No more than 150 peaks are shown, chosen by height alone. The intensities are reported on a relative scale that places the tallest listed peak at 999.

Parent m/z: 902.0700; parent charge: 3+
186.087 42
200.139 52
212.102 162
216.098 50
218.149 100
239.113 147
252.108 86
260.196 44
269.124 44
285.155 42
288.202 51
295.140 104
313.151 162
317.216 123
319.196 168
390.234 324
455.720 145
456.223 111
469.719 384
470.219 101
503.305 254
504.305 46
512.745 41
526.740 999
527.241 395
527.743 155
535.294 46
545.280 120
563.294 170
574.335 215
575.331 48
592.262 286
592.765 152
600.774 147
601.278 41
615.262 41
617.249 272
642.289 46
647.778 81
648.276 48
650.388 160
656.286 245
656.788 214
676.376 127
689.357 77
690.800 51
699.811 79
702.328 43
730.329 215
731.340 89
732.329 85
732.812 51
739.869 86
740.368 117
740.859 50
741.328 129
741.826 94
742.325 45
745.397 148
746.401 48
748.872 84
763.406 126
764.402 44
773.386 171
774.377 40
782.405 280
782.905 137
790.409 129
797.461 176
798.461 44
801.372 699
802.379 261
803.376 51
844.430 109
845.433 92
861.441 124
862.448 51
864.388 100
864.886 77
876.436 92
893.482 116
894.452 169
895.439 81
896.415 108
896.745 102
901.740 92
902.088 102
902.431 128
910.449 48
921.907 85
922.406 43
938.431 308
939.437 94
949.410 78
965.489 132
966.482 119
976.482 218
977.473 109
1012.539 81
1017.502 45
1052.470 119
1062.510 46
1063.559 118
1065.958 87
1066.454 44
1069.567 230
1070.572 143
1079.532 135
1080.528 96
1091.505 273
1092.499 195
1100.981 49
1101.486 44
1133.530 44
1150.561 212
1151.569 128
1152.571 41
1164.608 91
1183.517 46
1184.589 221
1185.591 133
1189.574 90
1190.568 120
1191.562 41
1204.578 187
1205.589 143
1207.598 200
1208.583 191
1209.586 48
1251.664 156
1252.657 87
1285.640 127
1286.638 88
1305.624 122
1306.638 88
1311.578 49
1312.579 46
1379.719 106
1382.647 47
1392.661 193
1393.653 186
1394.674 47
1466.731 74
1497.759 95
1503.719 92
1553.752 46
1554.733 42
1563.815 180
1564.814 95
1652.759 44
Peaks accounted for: 260.196 y2 +IK; 317.216 y3 +G; 503.305 y4 +W; 574.335 y5 +A; 689.357 y6 +D; 790.409 y7 +T; 861.441 y8 +A; 976.482 y9 +D; 1091.505 y10 +D; 1204.578 y11 +L; 1305.624 y12 +T; 1392.661 y13 +S; 617.249 b5; 730.329 b6 +I; 801.372 b7 +A; 938.431 b8 +H; 469.719 b8++; 1052.470 b9 +N; 526.740 b9++; 1183.517 b10 +M; 592.262 b10++; 1311.578 b11 +Q; 656.286 b11++; 699.811 b12++ +S; 864.388 b15++ +TLD; 921.907 b16++ +D; 1100.981 b20++; 773.386 y7-NH3; 844.430 y8-NH3; 1503.719 y14-NH3; 647.778 b11-NH3++; 690.800 b12-H2O++; 741.328 b13-H2O++; 216.098 QS internal; 252.108 HN internal; 470.219 b8++ iso1; 504.305 y4 iso1; 527.241 b9++ iso1; 527.743 b9++ iso2; 592.765 b10++ iso1; 648.276 b11-NH3++ iso1; 656.788 b11++ iso1; 741.826 b13-H2O++ iso1; 742.325 b13-H2O++ iso2; 802.379 b7 iso1; 803.376 b7 iso2; 845.433 y8-NH3 iso1; 862.448 y8 iso1; 864.886 b15++ iso1; 922.406 b16++ iso1; 939.437 b8 iso1; 1092.499 y10 iso1; 1101.486 b20++ iso1; 1205.589 y11 iso1; 1306.638 y12 iso1; 1312.579 b11 iso1; 1393.653 y13 iso1
ID: SDREEIAHNMQSTLDDATDAWGIK with an M+1 precursor [good]
Monoisotopic mass: 2702.2242 Da
Matched intensity: 49%
Bonds covered: 18 of 23
Neutral mass: 2703.188 Da (M+1 peak)
Order not shown by the fragments: S1-E5, I23-K24

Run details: This sample is of Homo sapiens origin. Recorded for this sample: material: colon mucosa biopsy (sigmoid); clinical group: ulcerative colitis (non-inflamed tissue); method: nanoLC C18, Q Exactive Plus, positive DDA, label-free. Method used for fragmentation: HCD.